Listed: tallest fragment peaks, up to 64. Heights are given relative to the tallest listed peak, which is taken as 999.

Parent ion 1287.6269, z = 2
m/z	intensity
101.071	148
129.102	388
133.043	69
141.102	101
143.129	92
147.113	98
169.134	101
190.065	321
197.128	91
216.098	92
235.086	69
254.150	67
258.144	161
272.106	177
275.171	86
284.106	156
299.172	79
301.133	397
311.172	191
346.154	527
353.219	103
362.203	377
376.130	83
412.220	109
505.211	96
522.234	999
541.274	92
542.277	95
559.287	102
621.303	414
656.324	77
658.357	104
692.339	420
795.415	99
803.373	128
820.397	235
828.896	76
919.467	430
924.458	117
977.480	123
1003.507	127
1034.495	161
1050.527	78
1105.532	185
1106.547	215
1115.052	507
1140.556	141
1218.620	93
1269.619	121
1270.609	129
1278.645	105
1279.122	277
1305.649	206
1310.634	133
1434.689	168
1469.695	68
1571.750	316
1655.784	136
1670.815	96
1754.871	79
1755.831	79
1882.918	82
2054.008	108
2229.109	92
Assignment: C[Carbamidomethyl]K[Carbamidomethyl]PVNTFVHESLADVQAVC[Carbamidomethyl]SQK (50%); [Carbamidomethyl]-C[Carbamidomethyl]KPVNTFVHESLADVQAVC[Carbamidomethyl]SQK (25%)
Marked peaks (top candidate):
| m/z | ion |
|---|---|
| 101.07 | Imm-Q |
| 129.10 | y1-H2O |
| 133.04 | a1 |
| 147.11 | y1 |
| 169.13 | internal PV-CO |
| 197.13 | internal PV |
| 216.10 | internal NT |
| 258.14 | y2-NH3 |
| 275.17 | y2 |
| 299.17 | internal VQA |
| 311.17 | internal PVN |
| 346.15 | b2 |
| 362.20 | y3 |
| 376.13 | internal C[Carbamidomethyl]SQ |
| 412.22 | internal PVNT |
| 505.21 | y4-NH3 |
| 522.23 | y4 |
| 542.28 | b4 |
| 559.29 | internal PVNTF |
| 621.30 | y5 |
| 656.32 | b5 |
| 658.36 | internal PVNTFV |
| 692.34 | y6 |
| 803.37 | y7-NH3 |
| 820.40 | y7 |
| 919.47 | y8 |
| 977.48 | b17++ |
| 1003.51 | b8 |
| 1034.50 | y9 |
| 1105.53 | y10 |
| 1106.55 | y20-NH3++ |
| 1115.05 | y20++ |
| 1140.56 | b9 |
| 1218.62 | y11 |
| 1279.12 | p-NH3++ |
| 1305.65 | y12 |
| 1434.69 | y13 |
| 1571.75 | y14 |
| 1655.78 | b14 |
| 1670.82 | y15 |
| 1882.92 | b16 |
| 2229.11 | y20 |

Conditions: The study covers Escherichia coli and Homo sapiens. Sample conditions: strain: HEK-293; material: cells; method: Q Exactive, data-dependent HCD, unlabeled. Peptides were produced with trypsin as the protease. The experiment used HCD for fragmentation.